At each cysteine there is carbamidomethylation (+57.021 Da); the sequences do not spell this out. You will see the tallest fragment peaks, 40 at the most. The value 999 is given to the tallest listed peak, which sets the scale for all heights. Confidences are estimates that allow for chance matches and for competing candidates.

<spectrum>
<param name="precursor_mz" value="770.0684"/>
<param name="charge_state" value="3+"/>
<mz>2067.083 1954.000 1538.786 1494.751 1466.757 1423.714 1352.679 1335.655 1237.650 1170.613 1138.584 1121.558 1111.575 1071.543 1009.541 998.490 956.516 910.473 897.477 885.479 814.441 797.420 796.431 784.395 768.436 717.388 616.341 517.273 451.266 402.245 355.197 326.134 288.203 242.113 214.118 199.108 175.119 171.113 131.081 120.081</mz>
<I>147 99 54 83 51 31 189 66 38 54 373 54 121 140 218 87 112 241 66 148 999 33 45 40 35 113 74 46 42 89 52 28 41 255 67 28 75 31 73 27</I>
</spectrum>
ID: [Delta:H(2)C(2)]-SQLGDRLNVEVDAAPTVDLNR (confidence 70%)
Explained peaks: 814.441 is y(7); 1138.584 is b(10); 242.113 is b(2); 910.473 is b(8); 1009.541 is b(9); 1352.679 is b(12); 885.479 is y(8); 2067.083 is y(19); 1071.543 is y(10); 717.388 is y(6); 956.516 is y(9); 1954.000 is y(18); 402.245 is y(3); 1494.751 is b(14); 175.119 is y(1); 616.341 is y(5); 214.118 is a(2); 1335.655 is b(12)-NH3; 1170.613 is y(11); 1121.558 is b(10)-NH3; 355.197 is b(3); 1466.757 is a(14); 517.273 is y(4); 796.431 is b(7); 1237.650 is b(11); 768.436 is a(7); 797.420 is y(7)-NH3; 1423.714 is b(13); 171.113 is int(LG); 199.108 is int(PT)

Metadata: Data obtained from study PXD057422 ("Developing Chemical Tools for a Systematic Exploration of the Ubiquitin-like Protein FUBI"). The biological material was derived from Homo sapiens. Experimental condition: strain: HEK293T; material: cell lysate pulldown; extract: neutravidin affinity pulldown. The digest was prepared with trypsin. Instrument for these spectra: Orbitrap Exploris 480. These are deconvoluted peaks, so an ion of higher charge, the precursor included, can appear at its 1+ m/z.